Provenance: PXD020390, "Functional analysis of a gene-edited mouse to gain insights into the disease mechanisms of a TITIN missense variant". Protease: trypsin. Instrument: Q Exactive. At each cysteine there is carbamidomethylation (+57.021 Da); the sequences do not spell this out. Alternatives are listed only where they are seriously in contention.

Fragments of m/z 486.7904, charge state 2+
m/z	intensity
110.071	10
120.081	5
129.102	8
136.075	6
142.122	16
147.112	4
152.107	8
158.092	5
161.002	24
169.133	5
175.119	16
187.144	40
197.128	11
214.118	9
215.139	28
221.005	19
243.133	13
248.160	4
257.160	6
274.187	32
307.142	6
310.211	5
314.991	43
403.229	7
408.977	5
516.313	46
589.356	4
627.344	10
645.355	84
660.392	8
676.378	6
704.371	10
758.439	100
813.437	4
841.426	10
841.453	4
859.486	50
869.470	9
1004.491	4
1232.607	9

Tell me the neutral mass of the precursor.
Neutral mass: 971.566 Da; formula: (m/z − 1.00728) × 2.

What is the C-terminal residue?
Arginine, symbol R.

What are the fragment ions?
175.119 -> y1 +R | 274.187 -> y2 +V | 403.229 -> y3 +E | 516.313 -> y4 +L | 645.355 -> y5 +E | 758.439 -> y6 +I | 859.486 -> y7 +T | 215.139 -> b2 +LT | 158.092 -> y1-NH3 | 257.160 -> y2-NH3 | 627.344 -> y5-H2O | 197.128 -> b2-H2O | 310.211 -> b3-H2O | 187.144 -> a2 | 243.133 -> internal IE

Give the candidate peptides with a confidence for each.
LTIELEVR 99%

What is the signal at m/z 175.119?
The identity of the m/z 175.119 peak is y1: the last residue (R), charge 1+.